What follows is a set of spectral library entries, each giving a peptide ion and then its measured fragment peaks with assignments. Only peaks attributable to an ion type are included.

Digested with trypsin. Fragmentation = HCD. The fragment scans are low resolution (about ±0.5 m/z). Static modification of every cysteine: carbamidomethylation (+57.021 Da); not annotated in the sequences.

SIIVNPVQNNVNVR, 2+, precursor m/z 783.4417
173.2: 17% a2
175.3: 7% y1
201.1: 31% b2
274.2: 3% y2
314.2: 35% b3
385.5: 4% a4
388.3: 4% y3
413.4: 10% b4
520.4: 19% y9++
527.3: 4% b5
601.3: 7% y5
715.5: 11% y6
843.6: 19% y7
942.6: 7% y8
1022.7: 5% y9-NH3
1039.8: 100% y9
1040.7: 22% y9 isotope
1153.8: 41% y10
1154.8: 16% y10 isotope
1252.8: 20% y11
1253.8: 7% y11 isotope
How sure: confident, 99%